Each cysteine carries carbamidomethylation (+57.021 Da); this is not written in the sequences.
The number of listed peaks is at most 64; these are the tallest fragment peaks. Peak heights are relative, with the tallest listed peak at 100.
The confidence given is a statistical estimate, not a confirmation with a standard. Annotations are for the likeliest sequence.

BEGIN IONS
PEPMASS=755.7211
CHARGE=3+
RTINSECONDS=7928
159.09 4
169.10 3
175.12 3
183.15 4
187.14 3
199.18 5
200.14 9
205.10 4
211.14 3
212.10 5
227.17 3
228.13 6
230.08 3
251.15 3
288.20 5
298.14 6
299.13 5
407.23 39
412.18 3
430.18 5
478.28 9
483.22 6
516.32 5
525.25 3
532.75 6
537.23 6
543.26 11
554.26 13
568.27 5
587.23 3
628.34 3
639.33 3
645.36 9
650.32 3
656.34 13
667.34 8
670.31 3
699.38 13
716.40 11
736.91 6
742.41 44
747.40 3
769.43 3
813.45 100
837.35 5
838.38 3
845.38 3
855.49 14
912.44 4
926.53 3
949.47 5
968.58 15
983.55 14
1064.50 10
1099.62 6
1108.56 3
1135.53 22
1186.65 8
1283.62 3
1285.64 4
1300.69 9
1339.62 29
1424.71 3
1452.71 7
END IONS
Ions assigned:
y5	516.32
y6	645.36
y7	716.40
y8	813.45
y8²⁺	407.23
y9	926.53
y10	983.55
b2	228.13
b4	478.28
b8	949.47
b9	1064.50
b9²⁺	532.75
b10	1135.53
b10²⁺	568.27
b12	1339.62
b12²⁺	670.31
b13	1452.71
a2	200.14
a13	1424.71
internal-PA	169.10
internal-IL-CO	199.18
internal-FG	205.10
internal-IL	227.17
internal-LH	251.15
internal-PAE	298.14
internal-GWDA	430.18
internal-PAENA	483.22
internal-PAENAA	554.26
internal-PMGWD	587.23
imm W	159.09
Proposed sequence: NILHPMGWDAFGLPAENAAIK
Chance of being right: 99%
Also possible: -
Mods: none | Molecular formula: C104H157N27O28S | Theoretical neutral mass: 2264.1412 Da | Precursor mass error: +0.1 ppm | Intensity explained: 60% | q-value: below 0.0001 | Precursor neutral mass: 2264.141 Da
Probable co-eluting peptide: IPNSMLIPLDELR (2+), giving y1 175.12, b2 211.14, y2 288.20, b5 543.26, b6 656.34, y6 742.41, b7 769.43, y7 855.49, y8 968.58, y9 1099.62, y10 1186.65, y11 1300.69

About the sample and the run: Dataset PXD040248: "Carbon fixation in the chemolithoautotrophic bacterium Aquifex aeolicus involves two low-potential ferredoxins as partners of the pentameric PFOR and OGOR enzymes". The origin of the sample is Aquifex aeolicus. The enzyme used for digestion was trypsin. Instrument: Q Exactive; fragmentation: HCD.